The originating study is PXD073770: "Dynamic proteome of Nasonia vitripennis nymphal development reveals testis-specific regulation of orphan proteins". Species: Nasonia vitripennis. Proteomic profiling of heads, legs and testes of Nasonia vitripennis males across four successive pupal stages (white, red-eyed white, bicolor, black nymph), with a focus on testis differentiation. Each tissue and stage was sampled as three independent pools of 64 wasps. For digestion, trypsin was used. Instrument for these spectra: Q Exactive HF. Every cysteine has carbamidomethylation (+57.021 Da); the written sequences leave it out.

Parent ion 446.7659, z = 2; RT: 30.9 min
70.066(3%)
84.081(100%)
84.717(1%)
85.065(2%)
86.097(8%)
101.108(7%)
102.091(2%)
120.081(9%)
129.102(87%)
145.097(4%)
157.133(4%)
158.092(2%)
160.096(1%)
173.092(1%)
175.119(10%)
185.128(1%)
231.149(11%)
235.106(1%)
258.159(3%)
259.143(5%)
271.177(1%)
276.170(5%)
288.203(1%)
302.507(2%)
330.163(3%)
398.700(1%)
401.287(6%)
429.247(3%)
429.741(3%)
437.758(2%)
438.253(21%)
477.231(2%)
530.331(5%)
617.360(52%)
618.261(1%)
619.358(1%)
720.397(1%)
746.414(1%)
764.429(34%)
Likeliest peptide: KFSELIR (0.99)
PTMs: none
Calculated monoisotopic mass: 891.5178 Da
Precursor mass error: -0.6 ppm
Share of listed intensity explained: 68%
Bond coverage: 6 of 6
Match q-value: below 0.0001
Taxon: Nasonia vitripennis
Precursor neutral mass: 891.517 Da
Fragment matches:
m/z 84.081: imm. K-NH3
m/z 86.097: imm. L/I
m/z 101.108: a1
m/z 120.081: imm. F
m/z 158.092: y1-NH3
m/z 175.119: y1
m/z 235.106: int. FS
m/z 258.159: b2-H2O
m/z 259.143: b2-NH3
m/z 271.177: y2-NH3
m/z 276.170: b2
m/z 288.203: y2
m/z 330.163: int. SEL
m/z 401.287: y3
m/z 437.758: p-H2O++
m/z 438.253: p-NH3++
m/z 477.231: int. FSEL
m/z 530.331: y4
m/z 617.360: y5
m/z 746.414: y6-H2O
m/z 764.429: y6